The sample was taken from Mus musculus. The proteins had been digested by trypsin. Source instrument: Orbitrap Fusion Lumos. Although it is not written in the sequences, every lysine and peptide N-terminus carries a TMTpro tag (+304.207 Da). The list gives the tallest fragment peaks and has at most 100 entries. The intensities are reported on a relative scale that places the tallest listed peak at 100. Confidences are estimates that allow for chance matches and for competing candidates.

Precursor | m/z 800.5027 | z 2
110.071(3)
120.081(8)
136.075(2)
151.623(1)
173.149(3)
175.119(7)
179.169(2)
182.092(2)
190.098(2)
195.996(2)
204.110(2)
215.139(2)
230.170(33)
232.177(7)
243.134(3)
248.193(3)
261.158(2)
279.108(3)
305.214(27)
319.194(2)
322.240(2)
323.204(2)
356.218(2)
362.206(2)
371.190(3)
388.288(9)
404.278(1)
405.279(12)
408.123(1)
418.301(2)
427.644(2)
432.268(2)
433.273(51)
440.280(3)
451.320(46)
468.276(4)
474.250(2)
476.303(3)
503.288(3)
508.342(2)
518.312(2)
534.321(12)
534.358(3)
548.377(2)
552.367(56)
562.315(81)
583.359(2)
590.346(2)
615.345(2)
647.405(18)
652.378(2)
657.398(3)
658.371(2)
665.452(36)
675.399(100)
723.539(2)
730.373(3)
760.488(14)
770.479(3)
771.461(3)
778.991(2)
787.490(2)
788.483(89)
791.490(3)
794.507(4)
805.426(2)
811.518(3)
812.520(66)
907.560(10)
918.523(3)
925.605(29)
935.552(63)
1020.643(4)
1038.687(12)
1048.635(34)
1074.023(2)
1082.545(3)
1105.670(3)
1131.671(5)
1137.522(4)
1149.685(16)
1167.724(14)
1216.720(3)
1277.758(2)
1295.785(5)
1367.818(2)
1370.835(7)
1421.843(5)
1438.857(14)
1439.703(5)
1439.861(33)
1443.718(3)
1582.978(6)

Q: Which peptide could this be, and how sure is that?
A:
* QELIFLTK - 99%

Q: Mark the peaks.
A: [(451.320, "y1"), (552.367, "y2"), (665.452, "y3"), (812.520, "y4"), (925.605, "y5"), (1038.687, "y6"), (1167.724, "y7"), (433.273, "b1"), (562.315, "b2"), (675.399, "b3"), (788.483, "b4"), (935.552, "b5"), (1048.635, "b6"), (1149.685, "b7"), (534.358, "y2-H2O"), (794.507, "y4-H2O"), (658.371, "b3-NH3"), (770.479, "b4-H2O"), (771.461, "b4-NH3"), (918.523, "b5-NH3"), (1131.671, "b7-H2O"), (405.279, "a1"), (534.321, "a2"), (647.405, "a3"), (760.488, "a4"), (907.560, "a5"), (1020.643, "a6"), (791.490, "parent-H2O²⁺"), (215.139, "internal LT"), (243.134, "internal EL"), (261.158, "internal IF"), (356.218, "internal ELI"), (362.206, "internal FLT"), (503.288, "internal ELIF"), (120.081, "F immonium"), (305.214, "intact tag")]

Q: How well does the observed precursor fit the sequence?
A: By calculation the m/z is 800.5019, which means an error of +1.0 ppm.

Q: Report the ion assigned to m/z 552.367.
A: m/z 552.367 is identified as y2, representing the last 2 residues (TK), charge 1+.